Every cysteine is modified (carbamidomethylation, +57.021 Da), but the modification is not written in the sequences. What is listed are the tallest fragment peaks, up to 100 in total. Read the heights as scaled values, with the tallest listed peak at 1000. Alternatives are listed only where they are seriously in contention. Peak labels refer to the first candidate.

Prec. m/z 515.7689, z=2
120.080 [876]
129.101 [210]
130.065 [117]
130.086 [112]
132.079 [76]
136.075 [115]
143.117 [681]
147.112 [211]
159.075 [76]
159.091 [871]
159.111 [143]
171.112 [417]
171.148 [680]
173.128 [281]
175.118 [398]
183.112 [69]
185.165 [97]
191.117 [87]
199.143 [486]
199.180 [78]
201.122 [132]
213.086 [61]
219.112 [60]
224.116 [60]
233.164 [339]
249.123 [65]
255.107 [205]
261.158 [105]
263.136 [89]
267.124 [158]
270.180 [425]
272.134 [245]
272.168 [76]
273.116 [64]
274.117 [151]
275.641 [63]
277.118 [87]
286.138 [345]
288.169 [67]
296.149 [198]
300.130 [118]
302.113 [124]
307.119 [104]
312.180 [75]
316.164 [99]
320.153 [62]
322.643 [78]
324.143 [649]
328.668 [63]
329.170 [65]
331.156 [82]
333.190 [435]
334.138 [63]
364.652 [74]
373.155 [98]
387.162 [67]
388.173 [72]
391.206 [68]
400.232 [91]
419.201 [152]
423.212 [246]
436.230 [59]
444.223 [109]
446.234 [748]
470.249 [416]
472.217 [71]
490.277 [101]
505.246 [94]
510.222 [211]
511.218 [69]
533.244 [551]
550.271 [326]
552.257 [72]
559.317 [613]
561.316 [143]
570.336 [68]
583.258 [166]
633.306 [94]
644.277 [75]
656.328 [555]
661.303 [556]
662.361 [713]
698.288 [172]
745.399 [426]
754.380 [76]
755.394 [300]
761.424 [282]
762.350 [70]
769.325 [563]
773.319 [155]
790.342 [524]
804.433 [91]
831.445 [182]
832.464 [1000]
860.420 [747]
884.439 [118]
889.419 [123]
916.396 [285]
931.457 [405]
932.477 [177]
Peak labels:
mz,ion
175.118,y1 +R
446.234,y4 +GVD
559.317,y5 +I
745.399,y6 +W
860.420,y7 +D
931.457,y8 +A
171.112,b2 +VA
286.138,b3 +D
472.217,b4 +W
272.134,y2-H2O
273.116,y2-NH3
143.117,a2
444.223,a4
270.180,internal IGV
159.091,imm(W)
Best hit: VADWIGVDR (99%)
Mods: none
Theoretical neutral mass: 1029.5243 Da
Backbone bonds with an ion: 6 of 8
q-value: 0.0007
Source protein: Eukaryotic translation initiation factor 3 subunit D (eif-3.D, P30642)
Taxon: Caenorhabditis elegans
Measured neutral mass: 1029.523 Da

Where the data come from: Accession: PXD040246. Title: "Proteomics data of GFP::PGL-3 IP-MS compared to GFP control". The sample analysed here came from Caenorhabditis elegans. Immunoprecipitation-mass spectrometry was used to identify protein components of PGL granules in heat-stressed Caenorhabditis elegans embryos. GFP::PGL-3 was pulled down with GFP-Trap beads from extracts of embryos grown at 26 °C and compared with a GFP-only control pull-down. Sample details: material: embryos; treatment: heat stress (26 °C); extract: GFP-Trap immunoprecipitation. Protease: trypsin. MS2 spectra: HCD, acquired on Orbitrap Exploris 480.